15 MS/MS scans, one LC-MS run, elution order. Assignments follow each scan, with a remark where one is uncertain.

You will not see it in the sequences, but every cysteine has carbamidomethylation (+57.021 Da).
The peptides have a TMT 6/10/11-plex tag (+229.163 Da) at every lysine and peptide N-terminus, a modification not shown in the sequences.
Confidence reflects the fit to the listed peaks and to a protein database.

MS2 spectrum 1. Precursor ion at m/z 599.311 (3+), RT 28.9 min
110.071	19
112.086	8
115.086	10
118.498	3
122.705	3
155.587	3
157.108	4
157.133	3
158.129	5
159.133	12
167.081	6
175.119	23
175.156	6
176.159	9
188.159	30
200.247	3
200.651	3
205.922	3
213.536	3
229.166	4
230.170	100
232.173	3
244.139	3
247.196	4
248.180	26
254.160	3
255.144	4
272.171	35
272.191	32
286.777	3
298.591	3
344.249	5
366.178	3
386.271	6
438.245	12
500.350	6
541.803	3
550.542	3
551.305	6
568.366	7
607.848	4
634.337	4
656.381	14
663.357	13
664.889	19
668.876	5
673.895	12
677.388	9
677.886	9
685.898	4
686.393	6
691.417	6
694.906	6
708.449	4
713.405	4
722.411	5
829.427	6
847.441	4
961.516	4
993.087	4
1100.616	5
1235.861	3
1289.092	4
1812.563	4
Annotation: -
Proposed peptides: unknown

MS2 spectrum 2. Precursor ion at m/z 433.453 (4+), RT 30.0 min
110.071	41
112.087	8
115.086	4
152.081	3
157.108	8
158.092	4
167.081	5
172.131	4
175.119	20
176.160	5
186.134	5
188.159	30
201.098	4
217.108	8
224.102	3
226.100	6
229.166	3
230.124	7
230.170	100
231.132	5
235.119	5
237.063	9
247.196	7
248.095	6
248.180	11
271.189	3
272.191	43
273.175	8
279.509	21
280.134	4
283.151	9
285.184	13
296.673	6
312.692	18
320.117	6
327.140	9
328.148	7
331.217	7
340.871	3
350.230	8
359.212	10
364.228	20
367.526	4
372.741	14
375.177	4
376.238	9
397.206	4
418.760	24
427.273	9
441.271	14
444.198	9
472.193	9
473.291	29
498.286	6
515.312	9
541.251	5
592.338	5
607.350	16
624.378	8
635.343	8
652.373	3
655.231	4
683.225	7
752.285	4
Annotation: -
Proposed peptides: unidentified

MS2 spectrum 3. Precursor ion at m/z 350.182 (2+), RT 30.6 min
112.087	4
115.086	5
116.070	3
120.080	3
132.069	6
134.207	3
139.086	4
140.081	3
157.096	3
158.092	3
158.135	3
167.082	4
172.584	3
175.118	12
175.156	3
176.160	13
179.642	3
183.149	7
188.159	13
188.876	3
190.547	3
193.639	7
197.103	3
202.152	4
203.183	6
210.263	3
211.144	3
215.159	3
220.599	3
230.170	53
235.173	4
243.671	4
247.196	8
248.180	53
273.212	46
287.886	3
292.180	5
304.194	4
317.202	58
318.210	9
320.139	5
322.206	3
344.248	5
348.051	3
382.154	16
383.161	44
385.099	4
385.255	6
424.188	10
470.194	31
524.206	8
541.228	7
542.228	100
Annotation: -
Proposed peptides: no peptide assigned

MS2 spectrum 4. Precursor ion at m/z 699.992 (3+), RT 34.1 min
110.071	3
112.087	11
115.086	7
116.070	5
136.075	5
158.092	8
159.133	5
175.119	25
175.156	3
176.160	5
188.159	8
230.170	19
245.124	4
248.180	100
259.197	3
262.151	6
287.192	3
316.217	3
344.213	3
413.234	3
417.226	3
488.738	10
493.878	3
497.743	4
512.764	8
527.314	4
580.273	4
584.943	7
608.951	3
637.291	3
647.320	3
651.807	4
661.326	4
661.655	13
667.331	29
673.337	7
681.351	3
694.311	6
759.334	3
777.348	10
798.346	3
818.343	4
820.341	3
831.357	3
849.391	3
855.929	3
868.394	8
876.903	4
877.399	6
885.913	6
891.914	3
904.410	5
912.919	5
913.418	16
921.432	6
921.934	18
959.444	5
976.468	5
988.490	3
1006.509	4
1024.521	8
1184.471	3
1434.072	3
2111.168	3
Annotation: -
Proposed peptides: unidentified

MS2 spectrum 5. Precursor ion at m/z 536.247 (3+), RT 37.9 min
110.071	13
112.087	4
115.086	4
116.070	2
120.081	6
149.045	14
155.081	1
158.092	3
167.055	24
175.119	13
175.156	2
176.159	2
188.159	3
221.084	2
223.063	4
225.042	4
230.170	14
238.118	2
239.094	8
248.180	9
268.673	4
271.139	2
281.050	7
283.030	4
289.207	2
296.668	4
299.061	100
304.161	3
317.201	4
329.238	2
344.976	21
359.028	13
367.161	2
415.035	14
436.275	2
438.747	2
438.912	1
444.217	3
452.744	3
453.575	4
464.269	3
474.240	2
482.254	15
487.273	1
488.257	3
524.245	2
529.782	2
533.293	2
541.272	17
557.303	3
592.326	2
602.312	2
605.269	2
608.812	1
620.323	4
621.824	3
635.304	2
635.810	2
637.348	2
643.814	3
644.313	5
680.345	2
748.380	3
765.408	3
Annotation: -
Proposed peptides: unknown

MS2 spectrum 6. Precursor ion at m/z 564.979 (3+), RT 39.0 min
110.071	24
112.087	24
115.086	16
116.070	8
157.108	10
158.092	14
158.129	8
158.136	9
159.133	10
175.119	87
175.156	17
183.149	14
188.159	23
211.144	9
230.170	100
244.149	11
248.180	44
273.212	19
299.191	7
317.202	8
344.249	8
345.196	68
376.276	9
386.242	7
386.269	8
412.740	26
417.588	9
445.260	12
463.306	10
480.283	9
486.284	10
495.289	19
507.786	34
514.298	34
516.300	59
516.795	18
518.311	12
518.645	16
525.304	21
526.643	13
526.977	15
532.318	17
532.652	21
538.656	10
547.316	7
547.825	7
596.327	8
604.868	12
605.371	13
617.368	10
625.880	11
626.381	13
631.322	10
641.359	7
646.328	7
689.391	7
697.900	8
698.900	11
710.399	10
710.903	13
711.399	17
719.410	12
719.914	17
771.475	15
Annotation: -
Proposed peptides: unassigned

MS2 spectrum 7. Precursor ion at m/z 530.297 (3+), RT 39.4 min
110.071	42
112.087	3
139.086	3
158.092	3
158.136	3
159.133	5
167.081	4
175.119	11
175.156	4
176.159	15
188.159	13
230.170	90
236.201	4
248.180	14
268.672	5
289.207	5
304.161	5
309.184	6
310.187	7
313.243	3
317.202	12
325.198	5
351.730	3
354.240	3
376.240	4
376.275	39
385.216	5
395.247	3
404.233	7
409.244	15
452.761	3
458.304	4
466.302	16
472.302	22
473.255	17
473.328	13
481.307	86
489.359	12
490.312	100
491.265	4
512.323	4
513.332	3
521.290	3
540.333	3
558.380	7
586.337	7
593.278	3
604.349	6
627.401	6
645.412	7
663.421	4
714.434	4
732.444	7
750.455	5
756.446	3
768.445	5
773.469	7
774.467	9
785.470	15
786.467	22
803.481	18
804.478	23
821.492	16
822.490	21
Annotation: -
Proposed peptides: unknown

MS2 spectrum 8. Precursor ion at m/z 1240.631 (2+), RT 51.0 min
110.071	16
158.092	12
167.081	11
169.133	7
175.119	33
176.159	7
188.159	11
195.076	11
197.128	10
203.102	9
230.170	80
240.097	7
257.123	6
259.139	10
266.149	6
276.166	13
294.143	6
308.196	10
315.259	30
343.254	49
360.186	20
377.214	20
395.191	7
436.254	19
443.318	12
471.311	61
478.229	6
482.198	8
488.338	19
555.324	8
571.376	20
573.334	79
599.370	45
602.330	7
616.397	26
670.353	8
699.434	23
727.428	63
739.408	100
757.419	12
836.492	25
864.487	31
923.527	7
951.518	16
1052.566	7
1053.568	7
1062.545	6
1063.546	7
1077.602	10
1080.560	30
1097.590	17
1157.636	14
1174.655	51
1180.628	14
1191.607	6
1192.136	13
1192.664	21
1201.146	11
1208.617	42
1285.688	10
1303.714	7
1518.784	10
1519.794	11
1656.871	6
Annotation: -
Proposed peptides: not identified

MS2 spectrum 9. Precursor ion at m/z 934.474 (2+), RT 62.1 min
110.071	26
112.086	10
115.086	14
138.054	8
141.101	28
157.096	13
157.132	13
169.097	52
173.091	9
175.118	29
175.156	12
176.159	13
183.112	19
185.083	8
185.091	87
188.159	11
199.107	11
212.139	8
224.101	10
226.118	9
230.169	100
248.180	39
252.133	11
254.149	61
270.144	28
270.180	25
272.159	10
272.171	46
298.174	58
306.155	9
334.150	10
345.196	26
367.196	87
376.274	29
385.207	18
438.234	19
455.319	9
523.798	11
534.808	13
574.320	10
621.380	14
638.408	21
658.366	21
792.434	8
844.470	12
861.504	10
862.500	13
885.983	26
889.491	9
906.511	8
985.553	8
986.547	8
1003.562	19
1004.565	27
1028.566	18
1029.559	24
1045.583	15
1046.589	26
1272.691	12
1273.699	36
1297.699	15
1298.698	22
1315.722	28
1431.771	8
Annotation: -
Proposed peptides: unidentified

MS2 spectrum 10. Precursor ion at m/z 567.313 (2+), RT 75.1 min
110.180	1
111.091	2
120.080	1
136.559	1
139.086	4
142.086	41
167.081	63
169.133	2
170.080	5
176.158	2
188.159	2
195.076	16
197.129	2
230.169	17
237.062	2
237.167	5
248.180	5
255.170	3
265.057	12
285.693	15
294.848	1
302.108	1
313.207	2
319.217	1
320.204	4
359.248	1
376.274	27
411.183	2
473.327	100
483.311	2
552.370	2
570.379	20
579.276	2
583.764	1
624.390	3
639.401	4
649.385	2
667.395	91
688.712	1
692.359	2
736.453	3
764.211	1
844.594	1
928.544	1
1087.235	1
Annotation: -
Proposed peptides: no confident match

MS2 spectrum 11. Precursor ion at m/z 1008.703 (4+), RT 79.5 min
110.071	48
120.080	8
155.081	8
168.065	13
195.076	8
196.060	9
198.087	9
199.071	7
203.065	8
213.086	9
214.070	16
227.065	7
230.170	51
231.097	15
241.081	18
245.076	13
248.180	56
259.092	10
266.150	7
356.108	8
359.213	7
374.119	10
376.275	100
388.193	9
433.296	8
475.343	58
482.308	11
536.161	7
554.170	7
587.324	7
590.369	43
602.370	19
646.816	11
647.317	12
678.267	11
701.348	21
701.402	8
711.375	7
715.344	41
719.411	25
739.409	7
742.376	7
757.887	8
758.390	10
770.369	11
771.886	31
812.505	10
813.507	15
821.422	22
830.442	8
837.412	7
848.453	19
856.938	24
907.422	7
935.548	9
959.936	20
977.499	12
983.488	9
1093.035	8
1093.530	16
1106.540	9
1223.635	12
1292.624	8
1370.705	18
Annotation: -
Proposed peptides: unidentified

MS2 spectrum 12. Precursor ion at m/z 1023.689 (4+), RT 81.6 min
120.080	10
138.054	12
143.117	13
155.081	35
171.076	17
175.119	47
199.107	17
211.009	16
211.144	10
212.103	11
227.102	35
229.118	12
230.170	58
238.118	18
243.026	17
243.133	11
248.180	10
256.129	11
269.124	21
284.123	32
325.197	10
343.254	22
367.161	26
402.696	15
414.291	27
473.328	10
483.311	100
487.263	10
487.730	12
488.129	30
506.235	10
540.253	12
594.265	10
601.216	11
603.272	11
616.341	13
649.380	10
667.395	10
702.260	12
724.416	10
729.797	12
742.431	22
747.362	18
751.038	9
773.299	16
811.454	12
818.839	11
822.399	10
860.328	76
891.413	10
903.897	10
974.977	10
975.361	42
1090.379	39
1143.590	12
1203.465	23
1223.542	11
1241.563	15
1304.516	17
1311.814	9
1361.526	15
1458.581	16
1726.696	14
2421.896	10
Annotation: -
Proposed peptides: unidentified

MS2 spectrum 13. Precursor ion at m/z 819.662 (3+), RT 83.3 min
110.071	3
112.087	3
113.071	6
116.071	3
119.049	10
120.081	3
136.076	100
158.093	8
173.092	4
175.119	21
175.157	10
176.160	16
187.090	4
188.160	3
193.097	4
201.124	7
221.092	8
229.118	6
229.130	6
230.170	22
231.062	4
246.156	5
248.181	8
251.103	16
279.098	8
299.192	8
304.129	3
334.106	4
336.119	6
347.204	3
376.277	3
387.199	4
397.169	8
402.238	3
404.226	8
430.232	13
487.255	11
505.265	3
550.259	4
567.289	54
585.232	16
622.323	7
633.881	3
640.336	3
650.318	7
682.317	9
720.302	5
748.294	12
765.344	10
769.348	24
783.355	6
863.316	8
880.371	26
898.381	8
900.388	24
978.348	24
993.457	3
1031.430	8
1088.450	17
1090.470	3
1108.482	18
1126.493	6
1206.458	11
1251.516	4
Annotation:
| m/z | ion |
|---|---|
| 175.119 | y1 |
| 246.156 | y2 |
| 347.204 | y3 |
| 404.226 | y4 |
| 567.289 | y5 |
| 682.317 | y6 |
| 769.348 | y7 |
| 900.388 | y8 |
| 1031.430 | y9 |
| 1088.450 | y10 |
| 1251.516 | y11 |
| 397.169 | b1 |
| 585.232 | b3 |
| 748.294 | b4 |
| 863.316 | b5 |
| 978.348 | b6 |
| 1206.458 | b8 |
| 158.093 | y1-NH3 |
| 229.130 | y2-NH3 |
| 387.199 | y4-NH3 |
| 550.259 | y5-NH3 |
| 430.232 | b2-H3PO4 |
| 487.255 | b3-H3PO4 |
| 650.318 | b4-H3PO4 |
| 765.344 | b5-H3PO4 |
| 880.371 | b6-H3PO4 |
| 993.457 | b7-H3PO4 |
| 1108.482 | b8-H3PO4 |
| 720.302 | a4 |
| 173.092 | internal TA |
| 193.097 | internal GY-CO |
| 201.124 | internal DL-CO |
| 221.092 | internal GY |
| 229.118 | internal DL |
| 231.062 | internal DD |
| 251.103 | internal YD-CO |
| 279.098 | internal YD |
| 334.106 | internal MSD |
| 336.119 | internal GYD |
| 112.087 | Imm-R-NH3 |
| 136.076 | Imm-Y |
| 230.170 | intact tag |
Proposed peptides:
  S(ph)MGYDDLDYGMMSDYGTAR (prob. 99%)
Chemical formula: C97[13C]4H151N23[15N]O39PS3 | Monoisotopic mass: 2455.9575 Da | Bonds covered: 16 of 18 | Residues the ladder does not order: M2-G3, L7-D8

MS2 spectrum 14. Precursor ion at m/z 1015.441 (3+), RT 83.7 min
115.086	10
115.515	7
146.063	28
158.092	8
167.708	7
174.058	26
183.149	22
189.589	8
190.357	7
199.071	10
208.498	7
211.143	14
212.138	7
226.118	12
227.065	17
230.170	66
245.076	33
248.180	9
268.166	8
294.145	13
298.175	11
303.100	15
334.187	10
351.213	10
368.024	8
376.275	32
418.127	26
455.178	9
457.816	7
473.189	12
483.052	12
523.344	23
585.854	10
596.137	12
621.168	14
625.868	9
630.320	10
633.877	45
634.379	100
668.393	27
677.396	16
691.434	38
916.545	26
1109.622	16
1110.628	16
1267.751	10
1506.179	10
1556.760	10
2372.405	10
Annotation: -
Proposed peptides: no peptide assigned

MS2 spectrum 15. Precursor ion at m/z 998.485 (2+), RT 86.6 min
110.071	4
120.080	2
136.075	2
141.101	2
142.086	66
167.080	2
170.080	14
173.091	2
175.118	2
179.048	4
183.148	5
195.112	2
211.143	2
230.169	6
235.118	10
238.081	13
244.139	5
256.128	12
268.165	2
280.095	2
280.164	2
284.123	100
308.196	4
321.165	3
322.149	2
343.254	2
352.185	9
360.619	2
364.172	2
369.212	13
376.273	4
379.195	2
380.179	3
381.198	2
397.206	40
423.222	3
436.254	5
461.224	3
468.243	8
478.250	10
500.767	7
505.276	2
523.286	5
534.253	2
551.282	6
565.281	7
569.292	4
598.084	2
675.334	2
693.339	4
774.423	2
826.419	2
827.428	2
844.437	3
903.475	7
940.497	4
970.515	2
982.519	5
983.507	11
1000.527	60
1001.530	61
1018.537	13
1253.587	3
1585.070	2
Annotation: -
Proposed peptides: no confident match

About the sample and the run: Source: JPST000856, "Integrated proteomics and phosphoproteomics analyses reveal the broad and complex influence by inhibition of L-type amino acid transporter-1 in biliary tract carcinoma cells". The origin of the sample is Homo sapiens. Digested with trypsin. Instrument of acquisition: Q Exactive.